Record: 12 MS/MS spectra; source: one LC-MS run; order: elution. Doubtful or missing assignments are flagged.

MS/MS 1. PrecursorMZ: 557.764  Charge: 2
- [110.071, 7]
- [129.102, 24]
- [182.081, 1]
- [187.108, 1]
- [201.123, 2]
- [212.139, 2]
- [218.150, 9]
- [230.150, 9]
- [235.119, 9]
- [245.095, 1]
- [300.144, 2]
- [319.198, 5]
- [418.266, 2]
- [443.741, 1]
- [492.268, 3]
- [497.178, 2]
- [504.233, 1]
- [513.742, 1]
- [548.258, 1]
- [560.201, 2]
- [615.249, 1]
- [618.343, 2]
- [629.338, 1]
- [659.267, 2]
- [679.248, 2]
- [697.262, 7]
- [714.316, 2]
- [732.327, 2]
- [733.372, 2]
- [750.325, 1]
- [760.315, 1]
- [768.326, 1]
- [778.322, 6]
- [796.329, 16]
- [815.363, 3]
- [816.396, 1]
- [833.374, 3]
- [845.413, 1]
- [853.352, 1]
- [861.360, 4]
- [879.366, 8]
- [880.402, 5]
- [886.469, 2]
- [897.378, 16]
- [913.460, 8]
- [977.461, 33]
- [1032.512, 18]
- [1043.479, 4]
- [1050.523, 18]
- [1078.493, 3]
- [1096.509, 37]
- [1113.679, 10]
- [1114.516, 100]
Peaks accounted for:
  218.150 y2
  319.198 y3
  418.266 y4
  618.343 y6
  733.372 y7
  880.402 y8
  977.461 y9
  235.119 b2
  497.178 b4
  697.262 b6
  796.329 b7
  897.378 b8
  201.123 y2-NH3
  913.460 y9-CH4SO
  679.248 b6-H2O
  732.327 b7-CH4SO
  778.322 b7-H2O
  833.374 b8-CH4SO
  879.366 b8-H2O
  504.233 b9-H2O++
  1114.516 parent
  560.201 PM[+15.9949]DAE internal
  659.267 PM[+15.9949]DAEV internal
  110.071 Imm-H
Leading candidate: HPM[+15.9949]DAEVTKA
P(correct): 0.99
Modified residues: oxidation on M3
Calculated mass: 1113.5125 Da
Matched intensity: 62%
Bonds covered: 7 of 9
Taxon: Homo sapiens
Observed mass: 1113.513 Da

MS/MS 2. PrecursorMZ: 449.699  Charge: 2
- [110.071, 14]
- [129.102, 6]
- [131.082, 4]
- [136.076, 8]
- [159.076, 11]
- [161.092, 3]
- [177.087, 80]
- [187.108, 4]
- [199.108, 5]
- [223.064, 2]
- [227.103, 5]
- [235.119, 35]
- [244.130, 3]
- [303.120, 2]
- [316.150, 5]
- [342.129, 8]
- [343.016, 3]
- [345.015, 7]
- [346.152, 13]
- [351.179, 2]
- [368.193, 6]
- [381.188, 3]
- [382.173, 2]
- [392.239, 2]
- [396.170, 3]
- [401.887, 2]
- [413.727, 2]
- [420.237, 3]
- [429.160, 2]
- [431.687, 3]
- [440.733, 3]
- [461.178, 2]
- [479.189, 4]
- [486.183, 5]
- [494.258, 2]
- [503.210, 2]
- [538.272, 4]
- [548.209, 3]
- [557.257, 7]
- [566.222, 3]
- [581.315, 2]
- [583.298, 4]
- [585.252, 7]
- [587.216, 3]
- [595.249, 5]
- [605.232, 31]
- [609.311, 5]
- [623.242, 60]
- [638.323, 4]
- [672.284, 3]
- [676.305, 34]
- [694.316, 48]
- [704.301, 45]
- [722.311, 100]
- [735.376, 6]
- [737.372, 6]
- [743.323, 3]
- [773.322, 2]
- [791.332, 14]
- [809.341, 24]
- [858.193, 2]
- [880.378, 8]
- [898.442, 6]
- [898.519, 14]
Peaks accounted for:
  177.087 y2
  235.119 b2
  479.189 b4
  566.222 b5
  623.242 b6
  722.311 b7
  809.341 b8
  159.076 y2-H2O
  743.323 y8-H2O
  346.152 b3-H2O
  461.178 b4-H2O
  548.209 b5-H2O
  605.232 b6-H2O
  303.120 b6-H2O++
  704.301 b7-H2O
  791.332 b8-H2O
  396.170 b8-H2O++
  595.249 a6
  694.316 a7
  187.108 VS internal
  199.108 PE-CO internal
  227.103 PE internal
  244.130 SGV internal
  342.129 PED internal
  429.160 PEDS internal
  486.183 PEDSG internal
  585.252 PEDSGV internal
  110.071 Imm-H
Leading candidate: HPEDSGVSA
P(correct): 0.99
Modified residues: none
Calculated mass: 897.3828 Da
Matched intensity: 75%
Bonds covered: 6 of 8
Taxon: Homo sapiens
Observed mass: 897.383 Da

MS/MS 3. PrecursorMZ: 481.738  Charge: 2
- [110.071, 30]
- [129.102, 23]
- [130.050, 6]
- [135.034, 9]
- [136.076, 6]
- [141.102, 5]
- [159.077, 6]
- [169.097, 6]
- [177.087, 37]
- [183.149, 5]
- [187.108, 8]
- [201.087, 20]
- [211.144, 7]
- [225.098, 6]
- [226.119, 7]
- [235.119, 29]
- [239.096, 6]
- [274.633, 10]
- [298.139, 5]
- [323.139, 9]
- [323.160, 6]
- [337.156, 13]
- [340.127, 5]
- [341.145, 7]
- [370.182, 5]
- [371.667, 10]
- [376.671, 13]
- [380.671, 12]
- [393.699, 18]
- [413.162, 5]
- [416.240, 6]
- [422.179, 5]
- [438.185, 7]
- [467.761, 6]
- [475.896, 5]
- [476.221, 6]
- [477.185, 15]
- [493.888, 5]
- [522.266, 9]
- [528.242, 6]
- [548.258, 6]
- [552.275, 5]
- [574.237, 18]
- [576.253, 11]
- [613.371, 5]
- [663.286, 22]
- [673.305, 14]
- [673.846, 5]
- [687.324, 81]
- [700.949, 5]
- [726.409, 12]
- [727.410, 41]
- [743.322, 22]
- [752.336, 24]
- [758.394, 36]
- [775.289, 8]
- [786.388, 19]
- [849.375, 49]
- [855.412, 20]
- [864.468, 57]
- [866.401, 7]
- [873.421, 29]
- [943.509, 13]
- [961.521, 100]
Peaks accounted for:
  177.087 y2
  528.242 y5
  752.336 y7
  376.671 y7++
  849.375 y8
  211.144 b2
  687.324 b6
  786.388 b7
  393.699 b7++
  873.421 b8
  159.077 y2-H2O
  855.412 b8-H2O
  183.149 a2
  758.394 a7
  340.127 SHD internal
  477.185 HSHD internal
  574.237 PHSHD internal
  673.305 PHSHDV internal
  110.071 Imm-H
Leading candidate: LPHSHDVSA
P(correct): 0.99
Modified residues: none
Calculated mass: 961.4617 Da
Matched intensity: 43%
Bonds covered: 6 of 8
Taxon: Homo sapiens
Observed mass: 961.461 Da

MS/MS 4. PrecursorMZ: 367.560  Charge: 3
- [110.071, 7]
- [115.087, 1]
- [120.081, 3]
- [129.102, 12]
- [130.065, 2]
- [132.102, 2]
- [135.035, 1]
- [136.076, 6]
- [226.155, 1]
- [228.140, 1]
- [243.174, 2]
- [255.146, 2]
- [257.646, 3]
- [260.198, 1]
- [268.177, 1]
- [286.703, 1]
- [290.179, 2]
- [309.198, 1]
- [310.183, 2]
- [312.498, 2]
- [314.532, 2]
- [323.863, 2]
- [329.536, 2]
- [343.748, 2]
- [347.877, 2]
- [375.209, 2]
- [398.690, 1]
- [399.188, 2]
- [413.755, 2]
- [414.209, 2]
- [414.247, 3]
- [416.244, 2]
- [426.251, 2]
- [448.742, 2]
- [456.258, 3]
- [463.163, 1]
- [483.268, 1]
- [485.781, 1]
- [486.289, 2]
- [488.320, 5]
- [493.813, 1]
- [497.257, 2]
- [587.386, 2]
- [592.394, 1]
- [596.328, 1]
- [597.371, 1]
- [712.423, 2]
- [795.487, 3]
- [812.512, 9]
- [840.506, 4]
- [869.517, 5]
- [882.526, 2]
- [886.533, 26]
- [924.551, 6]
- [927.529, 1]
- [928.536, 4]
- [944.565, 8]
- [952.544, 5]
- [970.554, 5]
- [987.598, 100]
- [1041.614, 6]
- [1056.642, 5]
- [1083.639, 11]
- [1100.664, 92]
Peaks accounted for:
  132.102 y1
  488.320 y4
  587.386 y5
  944.565 y8
  257.646 b4++
  712.423 b6
  840.506 y7-NH3
  497.257 b4-NH3
  596.328 b5-NH3
  426.251 b7-NH3++
  952.544 b8-NH3
  1100.664 parent
Leading candidate: RSNRVVRTL
P(correct): 0.90
Modified residues: none
Calculated mass: 1099.6574 Da
Matched intensity: 32%
Bonds covered: 5 of 8
Taxon: Homo sapiens
Observed mass: 1099.658 Da

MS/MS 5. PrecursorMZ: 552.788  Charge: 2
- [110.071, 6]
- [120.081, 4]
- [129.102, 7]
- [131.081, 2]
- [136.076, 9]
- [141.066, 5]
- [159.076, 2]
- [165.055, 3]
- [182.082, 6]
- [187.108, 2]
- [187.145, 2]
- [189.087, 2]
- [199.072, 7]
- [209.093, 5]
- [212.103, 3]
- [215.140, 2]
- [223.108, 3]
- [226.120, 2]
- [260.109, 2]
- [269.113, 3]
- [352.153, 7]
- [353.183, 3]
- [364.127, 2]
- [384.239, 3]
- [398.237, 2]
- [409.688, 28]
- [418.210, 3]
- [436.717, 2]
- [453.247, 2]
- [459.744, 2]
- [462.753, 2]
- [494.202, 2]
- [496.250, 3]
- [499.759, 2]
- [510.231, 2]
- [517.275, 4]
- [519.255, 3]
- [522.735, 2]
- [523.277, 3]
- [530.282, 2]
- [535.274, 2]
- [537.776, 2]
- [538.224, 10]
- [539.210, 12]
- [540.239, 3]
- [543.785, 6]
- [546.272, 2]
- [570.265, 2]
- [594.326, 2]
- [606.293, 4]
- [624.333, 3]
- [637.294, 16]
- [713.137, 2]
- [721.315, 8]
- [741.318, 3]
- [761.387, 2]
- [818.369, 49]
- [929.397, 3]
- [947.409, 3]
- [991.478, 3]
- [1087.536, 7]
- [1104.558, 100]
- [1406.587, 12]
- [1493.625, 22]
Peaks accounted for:
  182.082 y1
  269.113 y2
  624.333 y5
  761.387 y6
  991.478 y8
  496.250 y8++
  215.140 b2
  594.326 b5
  436.717 y7-H2O++
  453.247 b8-H2O++
  187.145 a2
  543.785 parent-H2O++
  110.071 Imm-H
  136.076 Imm-Y
Leading candidate: LTEHLKNSY
P(correct): 0.90
Modified residues: none
Calculated mass: 1103.5611 Da
Matched intensity: 12%
Bonds covered: 7 of 8
Taxon: Homo sapiens
Observed mass: 1103.561 Da

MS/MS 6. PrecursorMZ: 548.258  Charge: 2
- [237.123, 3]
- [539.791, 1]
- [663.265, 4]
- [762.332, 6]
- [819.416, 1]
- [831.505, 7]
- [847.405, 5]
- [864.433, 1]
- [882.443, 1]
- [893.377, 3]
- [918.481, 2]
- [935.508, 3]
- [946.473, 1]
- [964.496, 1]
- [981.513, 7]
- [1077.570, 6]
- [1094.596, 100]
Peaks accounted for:
  663.265 b6
  762.332 b7
  893.377 b8
Leading candidate: HAMEGHVMIA
P(correct): 0.90
Modified residues: none
Calculated mass: 1094.5001 Da
Matched intensity: 9%
Bonds covered: 3 of 9
Taxon: Homo sapiens
Observed mass: 1094.501 Da

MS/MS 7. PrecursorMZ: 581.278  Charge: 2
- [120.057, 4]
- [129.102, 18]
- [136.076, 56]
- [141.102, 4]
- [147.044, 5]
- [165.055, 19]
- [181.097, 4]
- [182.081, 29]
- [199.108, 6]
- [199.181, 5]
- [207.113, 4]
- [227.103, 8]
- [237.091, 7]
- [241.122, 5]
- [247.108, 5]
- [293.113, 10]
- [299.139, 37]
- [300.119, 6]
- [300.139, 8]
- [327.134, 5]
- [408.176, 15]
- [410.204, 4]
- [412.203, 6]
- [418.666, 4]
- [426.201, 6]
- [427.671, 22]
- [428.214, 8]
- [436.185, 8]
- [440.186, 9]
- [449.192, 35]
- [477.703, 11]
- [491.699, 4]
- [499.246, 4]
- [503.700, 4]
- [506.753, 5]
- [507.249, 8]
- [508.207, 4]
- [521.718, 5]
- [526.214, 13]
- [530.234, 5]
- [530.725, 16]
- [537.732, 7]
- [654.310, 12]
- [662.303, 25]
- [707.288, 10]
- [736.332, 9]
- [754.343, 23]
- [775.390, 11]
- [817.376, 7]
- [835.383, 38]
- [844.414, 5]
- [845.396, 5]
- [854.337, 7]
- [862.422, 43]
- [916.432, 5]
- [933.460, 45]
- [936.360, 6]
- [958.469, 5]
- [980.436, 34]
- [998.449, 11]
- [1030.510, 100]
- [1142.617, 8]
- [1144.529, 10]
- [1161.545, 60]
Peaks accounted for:
  662.303 y6
  775.390 y7
  862.422 y8
  933.460 y9
  1030.510 y10
  300.139 b3
  844.414 b8
  958.469 b9
  845.396 y8-NH3
  916.432 y9-NH3
  506.753 y10-H2O++
  507.249 y10-NH3++
Leading candidate: MPASLGRMNQG
P(correct): 0.99
Modified residues: none
Calculated mass: 1160.5430 Da
Matched intensity: 29%
Bonds covered: 7 of 10
Taxon: Homo sapiens
Observed mass: 1160.541 Da
Apparently also in the isolation window: YYKPDSPEY [z=2] - y1 182.081, b2 327.134, y3 408.176, y6 707.288, b6 754.343, y7 835.383, b8 980.436, y8 998.449

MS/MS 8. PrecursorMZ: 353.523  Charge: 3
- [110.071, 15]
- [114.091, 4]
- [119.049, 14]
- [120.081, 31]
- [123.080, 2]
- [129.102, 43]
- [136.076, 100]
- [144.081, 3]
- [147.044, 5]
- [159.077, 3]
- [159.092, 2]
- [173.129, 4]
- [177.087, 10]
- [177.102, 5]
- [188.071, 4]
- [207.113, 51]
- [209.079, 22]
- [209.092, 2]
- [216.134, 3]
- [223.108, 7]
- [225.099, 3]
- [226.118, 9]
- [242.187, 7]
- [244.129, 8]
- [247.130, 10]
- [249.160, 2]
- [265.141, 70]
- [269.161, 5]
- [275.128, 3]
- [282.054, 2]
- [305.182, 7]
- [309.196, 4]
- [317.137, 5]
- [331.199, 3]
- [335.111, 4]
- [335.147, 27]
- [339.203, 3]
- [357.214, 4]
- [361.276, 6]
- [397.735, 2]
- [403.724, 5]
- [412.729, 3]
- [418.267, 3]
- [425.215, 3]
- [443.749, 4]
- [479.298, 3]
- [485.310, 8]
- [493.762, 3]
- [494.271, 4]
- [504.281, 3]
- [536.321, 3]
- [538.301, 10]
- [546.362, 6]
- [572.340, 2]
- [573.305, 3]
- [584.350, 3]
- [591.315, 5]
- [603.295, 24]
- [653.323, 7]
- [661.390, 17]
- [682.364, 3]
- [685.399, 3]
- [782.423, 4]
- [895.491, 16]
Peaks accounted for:
  177.087 y2
  305.182 y3
  418.267 y4
  546.362 y5
  661.390 y6
  331.199 y6++
  895.491 y8
  159.077 y2-H2O
  223.108 a2
  357.214 DKL internal
  485.310 DKLK internal
  504.281 FDKL internal
  120.081 Imm-F
  136.076 Imm-Y
Leading candidate: YSFDKLKSA
P(correct): 0.99
Modified residues: none
Calculated mass: 1057.5444 Da
Matched intensity: 33%
Bonds covered: 6 of 8
Taxon: Homo sapiens
Observed mass: 1057.547 Da

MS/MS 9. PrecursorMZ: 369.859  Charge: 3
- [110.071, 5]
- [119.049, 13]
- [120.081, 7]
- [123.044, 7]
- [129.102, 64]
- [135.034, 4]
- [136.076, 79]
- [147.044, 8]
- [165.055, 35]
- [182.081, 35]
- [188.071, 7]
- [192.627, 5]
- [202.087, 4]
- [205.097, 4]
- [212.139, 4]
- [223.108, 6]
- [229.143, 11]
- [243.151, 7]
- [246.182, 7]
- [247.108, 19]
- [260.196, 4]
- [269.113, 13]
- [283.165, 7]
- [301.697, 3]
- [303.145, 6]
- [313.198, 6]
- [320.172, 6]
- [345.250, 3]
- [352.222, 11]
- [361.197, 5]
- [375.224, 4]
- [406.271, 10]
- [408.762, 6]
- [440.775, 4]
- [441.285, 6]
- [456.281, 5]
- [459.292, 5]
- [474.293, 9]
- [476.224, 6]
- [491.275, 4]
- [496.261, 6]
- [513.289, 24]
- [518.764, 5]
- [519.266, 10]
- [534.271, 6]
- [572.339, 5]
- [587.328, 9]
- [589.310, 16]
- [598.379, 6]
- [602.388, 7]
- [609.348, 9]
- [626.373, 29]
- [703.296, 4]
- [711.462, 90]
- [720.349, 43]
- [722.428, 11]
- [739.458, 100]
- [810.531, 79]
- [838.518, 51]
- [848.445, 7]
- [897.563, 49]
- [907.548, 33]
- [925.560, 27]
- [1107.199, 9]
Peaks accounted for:
  205.097 y1
  361.197 y2
  476.224 y3
  589.310 y4
  720.349 y5
  848.445 y6
  518.764 y8++
  519.266 b5
Leading candidate: ASTKMLDRW
P(correct): 0.90
Modified residues: none
Calculated mass: 1106.5543 Da
Matched intensity: 9%
Bonds covered: 7 of 8
Observed mass: 1106.555 Da
Apparently also in the isolation window: RARELLVSY [z=3] - y1 182.081, y2 269.113, b4 513.289, b5 626.373, b6 739.458, b8 925.560

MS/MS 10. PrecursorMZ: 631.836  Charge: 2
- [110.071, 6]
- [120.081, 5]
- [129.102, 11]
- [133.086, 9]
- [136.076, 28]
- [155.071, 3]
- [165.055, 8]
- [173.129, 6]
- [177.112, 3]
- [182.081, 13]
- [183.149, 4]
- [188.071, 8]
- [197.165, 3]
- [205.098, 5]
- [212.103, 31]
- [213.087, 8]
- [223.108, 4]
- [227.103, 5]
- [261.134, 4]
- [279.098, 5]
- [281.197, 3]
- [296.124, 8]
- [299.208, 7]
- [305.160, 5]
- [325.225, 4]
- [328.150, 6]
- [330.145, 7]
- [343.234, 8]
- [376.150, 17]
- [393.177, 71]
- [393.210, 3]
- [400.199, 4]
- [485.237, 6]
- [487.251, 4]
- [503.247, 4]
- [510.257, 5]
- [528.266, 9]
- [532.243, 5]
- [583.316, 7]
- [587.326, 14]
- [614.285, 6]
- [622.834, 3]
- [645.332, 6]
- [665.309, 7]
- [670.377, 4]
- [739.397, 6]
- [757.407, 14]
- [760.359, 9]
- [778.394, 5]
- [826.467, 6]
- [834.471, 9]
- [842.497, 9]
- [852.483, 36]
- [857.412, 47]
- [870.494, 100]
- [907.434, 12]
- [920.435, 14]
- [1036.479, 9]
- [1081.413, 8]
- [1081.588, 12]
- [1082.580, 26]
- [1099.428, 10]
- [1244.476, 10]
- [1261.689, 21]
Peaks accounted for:
  182.081 y1
  296.124 y2
  393.177 y3
  920.435 y8
  343.234 b3
  670.377 b6
  757.407 b7
  870.494 b8
  1081.588 b10
  279.098 y2-NH3
  376.150 y3-NH3
  325.225 b3-H2O
  739.397 b7-H2O
  852.483 b8-H2O
  842.497 a8
  622.834 parent-H2O++
  212.103 PN internal
  227.103 PE internal
  328.150 PET internal
  528.266 PETSL internal
  136.076 Imm-Y
Leading candidate: KTLPETSLPNY
P(correct): 0.99
Modified residues: none
Calculated mass: 1261.6554 Da
Matched intensity: 53%
Bonds covered: 6 of 10
Taxon: Homo sapiens
Observed mass: 1261.657 Da

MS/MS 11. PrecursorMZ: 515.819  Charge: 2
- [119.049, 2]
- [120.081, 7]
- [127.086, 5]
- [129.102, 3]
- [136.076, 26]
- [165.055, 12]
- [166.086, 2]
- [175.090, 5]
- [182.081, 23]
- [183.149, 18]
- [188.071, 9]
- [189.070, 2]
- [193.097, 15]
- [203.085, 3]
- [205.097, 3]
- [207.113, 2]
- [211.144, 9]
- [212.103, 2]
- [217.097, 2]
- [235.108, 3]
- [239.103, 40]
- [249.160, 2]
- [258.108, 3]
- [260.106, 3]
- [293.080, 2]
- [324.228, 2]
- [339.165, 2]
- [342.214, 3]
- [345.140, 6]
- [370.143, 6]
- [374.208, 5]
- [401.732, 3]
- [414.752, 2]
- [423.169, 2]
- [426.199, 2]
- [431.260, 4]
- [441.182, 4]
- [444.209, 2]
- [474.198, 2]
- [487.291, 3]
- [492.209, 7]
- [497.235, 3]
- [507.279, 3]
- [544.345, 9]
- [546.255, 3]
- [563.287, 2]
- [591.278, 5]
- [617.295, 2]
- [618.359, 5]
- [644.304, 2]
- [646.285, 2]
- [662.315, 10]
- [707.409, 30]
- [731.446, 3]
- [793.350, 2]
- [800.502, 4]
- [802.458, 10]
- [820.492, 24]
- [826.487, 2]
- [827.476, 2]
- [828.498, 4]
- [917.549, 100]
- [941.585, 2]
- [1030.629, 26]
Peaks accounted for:
  431.260 y5
  544.345 y6
  707.409 y7
  820.492 y8
  917.549 y9
  211.144 b2
  324.228 b3
  487.291 b4
  941.585 b9
  183.149 a2
  1030.629 parent
  342.214 KGGV internal
  374.208 PLY internal
  136.076 Imm-Y
Leading candidate: IPLYLKGGVA
P(correct): 0.99
Modified residues: none
Calculated mass: 1029.6223 Da
Matched intensity: 51%
Bonds covered: 6 of 9
Taxon: Homo sapiens
Observed mass: 1029.623 Da
Apparently also in the isolation window: FSEQVAMGY [z=2] - y1 182.081, b2 235.108, y2 239.103, y3 370.143, y4 441.182, b4 492.209, b5 591.278, b6 662.315, b7 793.350

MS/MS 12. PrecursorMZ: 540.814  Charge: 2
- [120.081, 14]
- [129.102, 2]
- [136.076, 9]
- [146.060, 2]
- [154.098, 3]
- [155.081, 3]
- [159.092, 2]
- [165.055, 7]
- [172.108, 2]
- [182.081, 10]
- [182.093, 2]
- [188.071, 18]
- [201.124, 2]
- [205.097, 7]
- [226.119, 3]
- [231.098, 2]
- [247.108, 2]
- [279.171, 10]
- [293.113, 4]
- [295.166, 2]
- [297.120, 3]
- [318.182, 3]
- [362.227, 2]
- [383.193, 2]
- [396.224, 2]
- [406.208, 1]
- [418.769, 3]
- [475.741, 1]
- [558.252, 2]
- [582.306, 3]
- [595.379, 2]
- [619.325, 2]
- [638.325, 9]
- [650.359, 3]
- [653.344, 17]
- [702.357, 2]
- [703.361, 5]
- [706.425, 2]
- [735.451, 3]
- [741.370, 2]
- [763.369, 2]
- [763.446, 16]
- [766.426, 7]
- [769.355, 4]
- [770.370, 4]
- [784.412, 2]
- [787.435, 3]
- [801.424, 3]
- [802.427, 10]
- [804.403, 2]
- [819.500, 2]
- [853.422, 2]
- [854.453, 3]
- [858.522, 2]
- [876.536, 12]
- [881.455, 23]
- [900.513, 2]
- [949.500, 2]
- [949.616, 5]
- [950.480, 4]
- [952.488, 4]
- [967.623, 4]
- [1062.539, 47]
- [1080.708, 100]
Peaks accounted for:
  205.097 y1
  318.182 y2
  650.359 b6
  763.446 b7
  876.536 b8
  858.522 b8-H2O
  735.451 a7
  159.092 Imm-W
Leading candidate: KEHAAIILW
P(correct): 0.40
Other candidates: KSHPSIIIW [0.20]
The evidence is split between these peptides.
Observed mass: 1079.613 Da
Apparently also in the isolation window: QADIARMLY [z=2] - y1 182.081, y2 295.166, y4 582.306, y5 653.344, y6 766.426, y7 881.455, y8 952.488

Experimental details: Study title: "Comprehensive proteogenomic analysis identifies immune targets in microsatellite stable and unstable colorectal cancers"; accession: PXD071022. The sample was sourced from Homo sapiens. Sample conditions: material: primary tumor tissue (colon); clinical group: colorectal adenocarcinoma; extract: HLA class I peptides (W6/32 immunoprecipitation). Enzyme: none (no digestion step). Recorded on Orbitrap Ascend.